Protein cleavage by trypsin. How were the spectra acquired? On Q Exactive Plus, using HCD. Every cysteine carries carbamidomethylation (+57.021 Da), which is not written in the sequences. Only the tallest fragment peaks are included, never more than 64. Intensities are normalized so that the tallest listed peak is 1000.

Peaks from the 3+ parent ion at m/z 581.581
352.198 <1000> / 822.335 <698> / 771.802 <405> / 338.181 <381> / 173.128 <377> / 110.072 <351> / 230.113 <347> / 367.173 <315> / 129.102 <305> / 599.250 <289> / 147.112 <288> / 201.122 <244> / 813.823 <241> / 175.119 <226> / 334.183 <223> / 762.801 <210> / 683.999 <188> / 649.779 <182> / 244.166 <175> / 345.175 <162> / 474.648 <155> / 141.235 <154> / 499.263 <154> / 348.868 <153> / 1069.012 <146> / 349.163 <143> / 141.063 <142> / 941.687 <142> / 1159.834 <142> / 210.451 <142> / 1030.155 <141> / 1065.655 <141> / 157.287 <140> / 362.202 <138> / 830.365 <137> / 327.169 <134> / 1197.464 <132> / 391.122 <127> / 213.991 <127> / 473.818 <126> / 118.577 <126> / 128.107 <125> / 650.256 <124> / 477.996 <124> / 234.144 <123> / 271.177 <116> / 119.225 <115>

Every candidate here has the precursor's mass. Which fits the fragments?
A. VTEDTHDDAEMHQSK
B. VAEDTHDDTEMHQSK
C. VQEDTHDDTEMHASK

VTEDTHDDAEMHQSK, choice A. Looking at matched b and y ions, we get 9 for A, 5 for B and 3 for C.

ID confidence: 0.99
Peak labels: y14(2+) = 822.335, y13(2+) = 771.802, a2 = 173.128, H immonium = 110.072, y1-H2O = 129.102, y10(2+) = 599.250, y1 = 147.112, b2 = 201.122, y14-NH3(2+) = 813.823, y13-H2O(2+) = 762.801, y11(2+) = 649.779, y3-NH3 = 345.175, y4 = 499.263, y3 = 362.202, y2 = 234.144